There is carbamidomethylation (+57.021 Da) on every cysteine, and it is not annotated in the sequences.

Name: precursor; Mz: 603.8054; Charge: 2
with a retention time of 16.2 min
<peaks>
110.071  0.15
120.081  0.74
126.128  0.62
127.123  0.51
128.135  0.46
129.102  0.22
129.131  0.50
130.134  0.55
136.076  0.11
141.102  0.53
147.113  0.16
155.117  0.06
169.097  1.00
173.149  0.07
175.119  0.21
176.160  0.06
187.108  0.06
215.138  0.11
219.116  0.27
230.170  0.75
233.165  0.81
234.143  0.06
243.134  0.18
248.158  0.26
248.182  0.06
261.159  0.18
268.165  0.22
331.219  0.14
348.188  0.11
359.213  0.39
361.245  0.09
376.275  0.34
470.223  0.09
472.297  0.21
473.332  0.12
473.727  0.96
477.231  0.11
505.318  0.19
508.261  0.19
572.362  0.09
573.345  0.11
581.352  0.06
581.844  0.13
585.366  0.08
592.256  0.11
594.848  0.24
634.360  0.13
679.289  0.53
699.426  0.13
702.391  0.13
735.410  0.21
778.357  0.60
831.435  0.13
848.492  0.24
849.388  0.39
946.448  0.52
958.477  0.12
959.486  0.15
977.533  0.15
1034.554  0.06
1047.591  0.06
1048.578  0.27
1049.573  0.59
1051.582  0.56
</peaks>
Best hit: FLPAVSDENSK (firm, 99%)
Calculated monoisotopic mass: 1205.5928 Da | Intensity explained: 33% | Bond coverage: 9 of 10 | Source protein: 28S rRNA (cytosine(4447)-C(5))-methyltransferase (NOP2, P46087) | Position in protein: 31-41 | Observed mass: 1205.596 Da
Assignments: 147.113 = y1, 234.143 = y2, 348.188 = y3, 477.231 = y4, 592.256 = y5, 679.289 = y6, 778.357 = y7, 849.388 = y8, 946.448 = y9, 473.727 = y9²⁺, 261.159 = b2, 129.102 = y1-H2O, 233.165 = a2, 268.165 = internal PAV, 470.223 = internal PAVSD, 120.081 = Imm-F

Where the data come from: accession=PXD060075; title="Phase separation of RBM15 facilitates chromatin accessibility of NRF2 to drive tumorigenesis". The sample comes from Homo sapiens. Conditions of this sample: extract: immunoprecipitate, in-gel digest. The peptides come from proteins digested with trypsin. Instrument: Q Exactive; fragmentation: HCD.